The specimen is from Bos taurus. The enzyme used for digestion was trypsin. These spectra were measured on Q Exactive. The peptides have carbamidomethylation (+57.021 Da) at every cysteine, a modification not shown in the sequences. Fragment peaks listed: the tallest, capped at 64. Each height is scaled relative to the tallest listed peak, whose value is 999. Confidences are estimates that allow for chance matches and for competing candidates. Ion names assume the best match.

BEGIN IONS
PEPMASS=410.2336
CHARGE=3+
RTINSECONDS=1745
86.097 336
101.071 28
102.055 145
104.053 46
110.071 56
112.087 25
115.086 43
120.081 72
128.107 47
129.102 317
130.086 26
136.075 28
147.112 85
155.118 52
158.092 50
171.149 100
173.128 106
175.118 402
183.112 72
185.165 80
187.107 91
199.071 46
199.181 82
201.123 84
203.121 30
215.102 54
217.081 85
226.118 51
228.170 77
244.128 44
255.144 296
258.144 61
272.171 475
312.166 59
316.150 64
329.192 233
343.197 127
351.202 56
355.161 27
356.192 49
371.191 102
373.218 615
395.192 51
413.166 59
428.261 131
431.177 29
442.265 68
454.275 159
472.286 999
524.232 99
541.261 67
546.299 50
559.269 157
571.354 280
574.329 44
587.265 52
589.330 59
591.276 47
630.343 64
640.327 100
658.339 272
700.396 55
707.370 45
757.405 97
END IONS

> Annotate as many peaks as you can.
imm. E at 102.055, imm. R-NH3 at 112.087, y1-NH3+ at 158.092, int VT-CO at 173.128, y1+ at 175.118, int VT-H2O at 183.112, int VS at 187.107, int SE-H2O at 199.071, int VT at 201.123, int DV at 215.102, int SE at 217.081, b2+ at 228.170, int KD at 244.128, y2-NH3+ at 255.144, y2+ at 272.171, int VSE at 316.150, b3+ at 343.197, y3-NH3+ at 356.192, y3+ at 373.218, int DVSE at 431.177, b4+ at 442.265, y4-H2O+ at 454.275, y4+ at 472.286, y5+ at 571.354, a6+ at 630.343, b6-H2O+ at 640.327, b6+ at 658.339, y6+ at 700.396, b7+ at 757.405

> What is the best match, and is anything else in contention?
VKDVSEVVTPR, almost certain

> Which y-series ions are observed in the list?
y1, y2, y3, y4, y5 and y6.